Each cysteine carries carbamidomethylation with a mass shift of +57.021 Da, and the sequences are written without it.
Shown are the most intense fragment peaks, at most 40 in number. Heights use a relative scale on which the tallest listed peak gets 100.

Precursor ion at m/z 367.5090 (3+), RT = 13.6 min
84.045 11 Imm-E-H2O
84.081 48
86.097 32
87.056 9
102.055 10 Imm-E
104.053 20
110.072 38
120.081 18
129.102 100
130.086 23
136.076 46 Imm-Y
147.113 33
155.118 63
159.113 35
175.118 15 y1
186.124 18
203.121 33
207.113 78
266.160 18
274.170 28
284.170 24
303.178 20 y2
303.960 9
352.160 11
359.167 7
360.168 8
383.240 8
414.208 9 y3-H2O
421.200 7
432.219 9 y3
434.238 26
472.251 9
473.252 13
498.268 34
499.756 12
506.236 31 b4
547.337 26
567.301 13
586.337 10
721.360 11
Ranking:
  YRADYEQR (90%)
Matched intensity: 15% | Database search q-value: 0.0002 | From protein: Nebulin (Neb, A0A571BF58) | Protein's organism: Mus musculus | Observed mass: 1099.505 Da | Order not fixed by the main ion series: Y1-D4

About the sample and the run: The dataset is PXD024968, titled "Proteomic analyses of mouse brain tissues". Sample: Mus musculus. Digested with trypsin. The mass spectrometer used was Q Exactive HF, with HCD as the fragmentation method.